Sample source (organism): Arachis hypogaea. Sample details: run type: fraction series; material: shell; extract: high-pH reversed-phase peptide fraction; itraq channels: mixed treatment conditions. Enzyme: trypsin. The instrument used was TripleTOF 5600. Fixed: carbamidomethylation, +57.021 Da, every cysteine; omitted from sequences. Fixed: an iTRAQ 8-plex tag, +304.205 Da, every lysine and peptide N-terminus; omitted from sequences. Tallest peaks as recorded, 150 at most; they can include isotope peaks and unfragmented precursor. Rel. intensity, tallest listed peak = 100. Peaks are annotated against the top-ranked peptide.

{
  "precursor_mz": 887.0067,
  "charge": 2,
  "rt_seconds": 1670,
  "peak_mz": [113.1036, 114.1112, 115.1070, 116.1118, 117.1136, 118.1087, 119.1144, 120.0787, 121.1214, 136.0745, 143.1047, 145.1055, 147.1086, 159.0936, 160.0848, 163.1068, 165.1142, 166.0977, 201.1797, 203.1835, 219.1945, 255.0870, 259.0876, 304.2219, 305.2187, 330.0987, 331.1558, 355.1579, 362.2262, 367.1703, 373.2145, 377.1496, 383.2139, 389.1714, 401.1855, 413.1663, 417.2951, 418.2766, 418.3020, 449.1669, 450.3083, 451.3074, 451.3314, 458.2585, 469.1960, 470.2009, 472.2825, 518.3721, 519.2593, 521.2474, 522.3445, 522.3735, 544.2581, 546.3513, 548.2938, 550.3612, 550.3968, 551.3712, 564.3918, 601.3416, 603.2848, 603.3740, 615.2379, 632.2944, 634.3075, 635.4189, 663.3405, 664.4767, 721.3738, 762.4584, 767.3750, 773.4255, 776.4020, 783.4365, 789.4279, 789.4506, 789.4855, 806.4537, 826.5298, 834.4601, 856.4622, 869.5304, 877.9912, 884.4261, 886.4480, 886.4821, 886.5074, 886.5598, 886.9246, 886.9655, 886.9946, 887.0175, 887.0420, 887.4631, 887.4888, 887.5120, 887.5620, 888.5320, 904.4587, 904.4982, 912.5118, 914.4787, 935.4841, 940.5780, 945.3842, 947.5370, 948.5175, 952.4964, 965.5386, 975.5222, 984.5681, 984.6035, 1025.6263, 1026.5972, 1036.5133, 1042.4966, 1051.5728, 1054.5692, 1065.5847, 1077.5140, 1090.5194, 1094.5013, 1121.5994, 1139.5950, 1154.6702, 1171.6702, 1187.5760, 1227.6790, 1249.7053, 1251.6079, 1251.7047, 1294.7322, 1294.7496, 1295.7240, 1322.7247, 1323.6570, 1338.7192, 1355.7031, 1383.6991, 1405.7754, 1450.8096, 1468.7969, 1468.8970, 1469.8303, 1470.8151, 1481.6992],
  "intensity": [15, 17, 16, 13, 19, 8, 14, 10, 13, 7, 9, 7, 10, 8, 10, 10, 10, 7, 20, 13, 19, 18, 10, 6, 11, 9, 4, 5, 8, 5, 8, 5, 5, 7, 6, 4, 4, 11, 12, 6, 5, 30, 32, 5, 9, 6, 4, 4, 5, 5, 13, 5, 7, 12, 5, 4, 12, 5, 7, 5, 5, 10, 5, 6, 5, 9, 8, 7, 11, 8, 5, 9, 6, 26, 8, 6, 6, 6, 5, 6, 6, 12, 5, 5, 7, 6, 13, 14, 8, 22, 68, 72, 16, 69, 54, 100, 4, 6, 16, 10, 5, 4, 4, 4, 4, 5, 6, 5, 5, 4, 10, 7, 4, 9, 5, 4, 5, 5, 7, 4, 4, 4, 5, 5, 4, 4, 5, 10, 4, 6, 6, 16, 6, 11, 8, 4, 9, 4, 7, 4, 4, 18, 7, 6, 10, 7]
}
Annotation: y5 at 869.5304 | y6 at 984.5681 | y8 at 1227.6790 | y9 at 1355.7031 | b1 at 418.3020 | b2 at 546.3513 | b3 at 603.3740 | b4 at 789.4506 | b5 at 904.4982 | b6 at 975.5222 | b9 at 1322.7247 | y9-NH3 at 1338.7192 | prec-H2O(2+) at 877.9912 | prec(2+) at 887.0175 | imm Y at 136.0745 | imm W at 159.0936 | reporter at 113.1036 | reporter at 114.1112 | reporter at 115.1070 | reporter at 116.1118 | reporter at 117.1136 | reporter at 118.1087 | reporter at 119.1144 | reporter at 121.1214
Rank 1: LQGWN[Deamidated]AYLAK (prob. 0.35)
Measured neutral mass: 1771.999 Da